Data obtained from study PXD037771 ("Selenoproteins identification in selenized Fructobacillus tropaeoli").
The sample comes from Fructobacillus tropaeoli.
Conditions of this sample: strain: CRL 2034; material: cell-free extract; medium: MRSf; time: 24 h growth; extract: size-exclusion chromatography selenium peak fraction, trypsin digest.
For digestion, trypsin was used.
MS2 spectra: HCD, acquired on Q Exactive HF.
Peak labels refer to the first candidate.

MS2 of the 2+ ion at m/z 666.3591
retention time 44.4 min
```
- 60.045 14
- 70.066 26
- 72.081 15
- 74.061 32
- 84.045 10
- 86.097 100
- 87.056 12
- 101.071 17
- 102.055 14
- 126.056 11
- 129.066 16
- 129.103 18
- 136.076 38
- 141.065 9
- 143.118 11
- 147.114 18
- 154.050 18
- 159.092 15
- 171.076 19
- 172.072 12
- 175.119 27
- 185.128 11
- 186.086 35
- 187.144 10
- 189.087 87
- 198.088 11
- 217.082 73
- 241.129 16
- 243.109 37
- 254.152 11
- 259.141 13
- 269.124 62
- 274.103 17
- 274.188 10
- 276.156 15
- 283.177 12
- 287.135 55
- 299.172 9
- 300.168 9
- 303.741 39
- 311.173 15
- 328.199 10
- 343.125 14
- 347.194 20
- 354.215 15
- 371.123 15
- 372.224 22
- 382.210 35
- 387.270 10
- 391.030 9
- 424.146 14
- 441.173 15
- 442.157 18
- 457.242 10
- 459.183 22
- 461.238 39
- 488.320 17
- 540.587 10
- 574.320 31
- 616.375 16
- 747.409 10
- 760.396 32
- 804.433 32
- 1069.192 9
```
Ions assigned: 86.097 [immonium L/I], 269.124 [b4-H2O], 287.135 [b4], 382.210 [b5-H2O], 186.086 [b3], 74.061 [immonium T], 804.433 [y7], 175.119 [y1], 488.320 [y4], 101.071 [a2], 616.375 [y5], 129.066 [b2], 72.081 [immonium V], 259.141 [a4], 84.045 [immonium Q-NH3], 747.409 [y6], 387.270 [y3], 274.188 [y2], 299.172 [internal IQG]
Proposed peptide: AGGTIQGMQTLVR [confident, 99%]
Elemental formula: C55H98N18O18S | Calculated mass: 1330.7027 Da | Precursor mass error: +0.7 ppm | Share of listed intensity explained: 37% | Observed mass: 1330.704 Da | Residues whose order the peaks leave open: A1-G2, I5-Q6
Probably co-isolated: SEGNAIWLNAEK, charge 2, m/z 666.33; its peaks: 147.114 [y1], 217.082 [b2], 274.103 [b3], 276.156 [y2], 347.194 [y3], 459.183 [b5], 461.238 [y4], 574.320 [y5], 760.396 [y6]